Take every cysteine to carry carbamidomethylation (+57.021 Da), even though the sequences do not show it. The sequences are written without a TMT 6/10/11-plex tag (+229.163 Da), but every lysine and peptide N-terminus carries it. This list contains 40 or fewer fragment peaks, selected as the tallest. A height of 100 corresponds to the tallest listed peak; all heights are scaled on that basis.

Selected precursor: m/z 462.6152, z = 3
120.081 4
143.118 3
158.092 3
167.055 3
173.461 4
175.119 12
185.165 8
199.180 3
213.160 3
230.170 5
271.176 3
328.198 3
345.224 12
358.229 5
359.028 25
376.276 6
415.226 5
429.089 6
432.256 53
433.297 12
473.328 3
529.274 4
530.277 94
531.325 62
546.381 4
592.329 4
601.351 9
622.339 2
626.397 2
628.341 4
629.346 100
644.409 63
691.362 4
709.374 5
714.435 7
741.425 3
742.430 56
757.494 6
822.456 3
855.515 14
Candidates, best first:
* QGDVILVSGIR (confidence 99%)
Calculated monoisotopic mass: 1384.8241 Da
Precursor error: -0.2 ppm
Matched intensity: 84%
Cleavages seen: 8 of 10
Neutral mass: 1384.824 Da
Residues the ladder does not order: G2-D3, G9-I10
Fragment matches:
120.081 4 ?
143.118 3 ?
158.092 3 y1-NH3
167.055 3 ?
173.461 4 ?
175.119 12 y1
185.165 8 internal-VI-CO
199.180 3 ?
213.160 3 internal-VI
230.170 5 cleaved tag
271.176 3 y2-NH3
328.198 3 y3-NH3
345.224 12 y3
358.229 5 b1
359.028 25 ?
376.276 6 ?
415.226 5 y4-NH3
429.089 6 ?
432.256 53 y4
433.297 12 ?
473.328 3 ?
529.274 4 ?
530.277 94 b3
531.325 62 y5
546.381 4 ?
592.329 4 ?
601.351 9 a4
622.339 2 ?
626.397 2 y6-H2O
628.341 4 ?
629.346 100 b4
644.409 63 y6
691.362 4 ?
709.374 5 ?
714.435 7 a5
741.425 3 ?
742.430 56 b5
757.494 6 y7
822.456 3 ?
855.515 14 b6

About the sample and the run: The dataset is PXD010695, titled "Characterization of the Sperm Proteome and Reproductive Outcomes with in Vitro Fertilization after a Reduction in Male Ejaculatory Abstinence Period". Sample: Homo sapiens. Sample conditions: material: sperm from semen; clinical group: normal. Proteins were subjected to digestion with trypsin. Mass spectrometer Orbitrap Fusion, fragmentation HCD.